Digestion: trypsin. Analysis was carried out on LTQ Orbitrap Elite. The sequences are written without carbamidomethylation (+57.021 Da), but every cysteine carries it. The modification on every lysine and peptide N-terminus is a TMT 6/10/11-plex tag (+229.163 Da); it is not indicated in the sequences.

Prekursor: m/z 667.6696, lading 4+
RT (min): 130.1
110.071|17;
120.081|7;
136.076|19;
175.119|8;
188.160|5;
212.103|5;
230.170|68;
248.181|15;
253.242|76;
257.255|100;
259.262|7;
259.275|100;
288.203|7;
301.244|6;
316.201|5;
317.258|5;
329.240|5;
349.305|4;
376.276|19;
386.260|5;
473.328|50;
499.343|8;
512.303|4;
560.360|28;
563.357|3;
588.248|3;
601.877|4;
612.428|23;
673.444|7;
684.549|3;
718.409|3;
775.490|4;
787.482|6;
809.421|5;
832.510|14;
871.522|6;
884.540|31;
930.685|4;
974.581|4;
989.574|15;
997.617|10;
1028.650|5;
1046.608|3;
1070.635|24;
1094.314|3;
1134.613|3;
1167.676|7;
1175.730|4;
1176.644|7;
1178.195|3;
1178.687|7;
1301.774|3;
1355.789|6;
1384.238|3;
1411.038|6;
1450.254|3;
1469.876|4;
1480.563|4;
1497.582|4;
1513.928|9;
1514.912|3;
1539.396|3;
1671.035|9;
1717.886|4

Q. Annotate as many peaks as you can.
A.
376.276	y1
473.328	y2
560.360	y3
673.444	y4
787.482	y5
884.540	y6
997.617	y7
329.240	b1
1028.650	b5
1671.035	b9
301.244	a1
230.170	cleaved tag

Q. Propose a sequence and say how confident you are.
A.
1. VINKDGIKDLPNISPK (99%)

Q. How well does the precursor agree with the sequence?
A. Calculated m/z 667.6699 implies an error of -0.5 ppm.

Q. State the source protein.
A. Proteasome subunit beta (MGAL_10B071292, A0A8B6CKU0), residues 192 to 207.

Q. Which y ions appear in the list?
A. y1, y2, y3, y4, y5, y6 and y7.